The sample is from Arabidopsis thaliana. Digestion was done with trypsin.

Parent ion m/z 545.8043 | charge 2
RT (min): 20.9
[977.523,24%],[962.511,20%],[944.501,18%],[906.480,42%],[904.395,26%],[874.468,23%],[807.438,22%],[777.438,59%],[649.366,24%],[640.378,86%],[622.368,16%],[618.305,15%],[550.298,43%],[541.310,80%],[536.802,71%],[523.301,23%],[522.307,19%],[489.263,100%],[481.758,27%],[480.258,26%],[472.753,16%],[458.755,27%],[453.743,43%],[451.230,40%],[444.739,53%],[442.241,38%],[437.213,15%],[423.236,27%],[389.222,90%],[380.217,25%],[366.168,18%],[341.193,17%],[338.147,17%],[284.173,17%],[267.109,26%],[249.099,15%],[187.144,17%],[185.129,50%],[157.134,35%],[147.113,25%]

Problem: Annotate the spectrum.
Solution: 489.263 y9²⁺, 389.222 y7²⁺, 640.378 y6, 541.310 y5, 536.802 parent-H2O²⁺, 777.438 y7, 444.739 y8-H2O²⁺, 185.129 b2, 550.298 b5, 453.743 y8²⁺, 906.480 y8, 451.230 b4, 442.241 y4, 157.134 a2, 423.236 a4, 267.109 int EH, 480.258 y9-H2O²⁺, 380.217 y7-H2O²⁺, 147.113 y1, 649.366 b6, 977.523 y9, 523.301 y5-H2O, 807.438 b8, 522.307 a5, 944.501 b9, 284.173 y2, 338.147 int AEH, 341.193 y3, 472.753 b9²⁺, 622.368 y6-H2O, 249.099 int EH-H2O, 437.213 int AEHV

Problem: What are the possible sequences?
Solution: IAEHVVTGHK
Match confidence: firm, 99%

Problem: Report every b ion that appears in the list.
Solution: b2, b4, b5, b6, b8 and b9.

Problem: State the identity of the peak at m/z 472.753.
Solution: The signal at m/z 472.753 corresponds to b9²⁺, namely the first 9 residues (IAEHVVTGH), charge 2+.

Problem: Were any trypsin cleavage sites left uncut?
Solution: None present.